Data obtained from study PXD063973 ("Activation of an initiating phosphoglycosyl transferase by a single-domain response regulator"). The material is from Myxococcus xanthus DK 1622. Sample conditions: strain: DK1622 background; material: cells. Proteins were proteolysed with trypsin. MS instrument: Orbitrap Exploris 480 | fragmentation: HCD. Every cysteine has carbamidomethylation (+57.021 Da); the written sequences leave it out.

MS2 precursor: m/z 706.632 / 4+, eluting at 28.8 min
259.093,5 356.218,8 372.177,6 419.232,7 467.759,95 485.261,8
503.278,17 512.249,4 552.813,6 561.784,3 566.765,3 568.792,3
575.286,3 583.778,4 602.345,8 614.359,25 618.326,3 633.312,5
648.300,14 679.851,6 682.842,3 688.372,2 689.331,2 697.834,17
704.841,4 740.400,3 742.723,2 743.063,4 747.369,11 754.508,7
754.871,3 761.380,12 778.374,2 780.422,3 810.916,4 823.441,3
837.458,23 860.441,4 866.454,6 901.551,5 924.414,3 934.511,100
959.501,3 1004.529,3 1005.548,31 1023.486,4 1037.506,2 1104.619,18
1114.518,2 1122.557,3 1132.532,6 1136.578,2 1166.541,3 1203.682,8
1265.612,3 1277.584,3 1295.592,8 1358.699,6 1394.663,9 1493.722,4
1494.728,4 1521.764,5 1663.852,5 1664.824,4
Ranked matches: {"LLEELYSRPDAAYVVVAPPSHEVLR": "firm"}
PTMs: none
Chemical formula: C129H203N33O38
Calculated mass: 2822.4967 Da
Bond coverage: 13 of 24
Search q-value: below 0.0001
Protein's organism: Myxococcus xanthus
Precursor neutral mass: 2822.499 Da
Order not shown by the fragments: S7-A12, S20-R25
Fragment annotation:
* 259.093 = EE internal
* 356.218 = b3
* 372.177 = LEE internal
* 419.232 = y7++
* 467.759 = y8++
* 485.261 = b4
* 503.278 = y9++
* 552.813 = y10++
* 602.345 = y11++
* 679.851 = b12++
* 688.372 = y19+++
* 740.400 = y6
* 742.723 = y20+++
* 743.063 = y20+++ iso1
* 761.380 = b13++
* 780.422 = y21+++
* 810.916 = b14++
* 823.441 = y22+++
* 837.458 = y7
* 866.454 = y23+++
* 934.511 = y8
* 1005.548 = y9
* 1104.619 = y10
* 1203.682 = y11
* 1358.699 = b12
* 1521.764 = b13